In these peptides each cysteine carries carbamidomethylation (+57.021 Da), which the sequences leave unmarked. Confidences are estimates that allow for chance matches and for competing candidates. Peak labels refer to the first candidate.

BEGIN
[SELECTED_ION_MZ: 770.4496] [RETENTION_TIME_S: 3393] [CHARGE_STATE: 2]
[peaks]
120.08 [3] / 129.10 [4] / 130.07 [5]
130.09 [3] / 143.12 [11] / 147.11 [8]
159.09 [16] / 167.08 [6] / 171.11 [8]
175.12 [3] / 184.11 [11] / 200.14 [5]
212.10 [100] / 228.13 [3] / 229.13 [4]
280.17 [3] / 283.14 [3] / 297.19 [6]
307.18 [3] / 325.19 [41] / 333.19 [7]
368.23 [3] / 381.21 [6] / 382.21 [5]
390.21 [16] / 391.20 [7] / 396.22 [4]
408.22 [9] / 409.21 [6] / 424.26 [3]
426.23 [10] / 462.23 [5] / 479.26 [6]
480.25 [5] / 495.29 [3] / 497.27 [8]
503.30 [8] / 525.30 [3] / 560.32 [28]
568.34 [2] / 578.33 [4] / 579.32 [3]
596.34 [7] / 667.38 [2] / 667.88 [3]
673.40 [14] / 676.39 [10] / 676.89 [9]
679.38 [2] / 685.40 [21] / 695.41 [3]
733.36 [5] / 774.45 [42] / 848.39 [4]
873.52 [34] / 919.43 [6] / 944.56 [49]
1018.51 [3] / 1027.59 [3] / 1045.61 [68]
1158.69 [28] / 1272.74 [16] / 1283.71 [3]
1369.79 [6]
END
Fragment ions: 212.10 is int(PN); 1045.61 is y10; 944.56 is y9; 774.45 is y7; 325.19 is int(PNL); 873.52 is y8; 1158.69 is y11; 560.32 is y5; 685.40 is y13^2; 390.21 is y3; 1272.74 is y12; 159.09 is Imm-W; 673.40 is y6; 143.12 is a2; 184.11 is int(PN-CO); 676.39 is y13-H2O^2; 426.23 is int(PNLT); 676.89 is y13-NH3^2; 147.11 is y1; 503.30 is y4; 497.27 is int(PNLTA); 171.11 is b2; 596.34 is b6; 333.19 is y2; 1369.79 is y13; 200.14 is int(NL-CO); 382.21 is b4; 396.22 is int(APNL); 129.10 is y1-H2O; 578.33 is b6-H2O; 1027.59 is y10-H2O; 228.13 is int(NL); 130.09 is y1-NH3; 579.32 is b6-NH3; 495.29 is b5; 283.14 is int(APN); 568.34 is a6; 667.38 is b7
First choice: VAPNLTAVTIGLGWK, 99%
PTMs: none
Formula: C72H118N18O19
Theoretical neutral mass: 1538.8821 Da
Explained intensity: 84%
Cleavages seen: 13 of 14
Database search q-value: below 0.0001
Protein: Tellurium resistance protein (FRAAL5064, Q0RFN7)
Location: 20-34
Neutral mass: 1538.885 Da
Order not fixed by the main ion series: V1-A2

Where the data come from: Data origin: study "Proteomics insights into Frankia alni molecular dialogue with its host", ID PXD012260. Sample source (organism): Frankia alni ACN14a. The sample: strain: ACN14a. The proteins underwent trypsin digestion. Analysis was carried out on Q Exactive.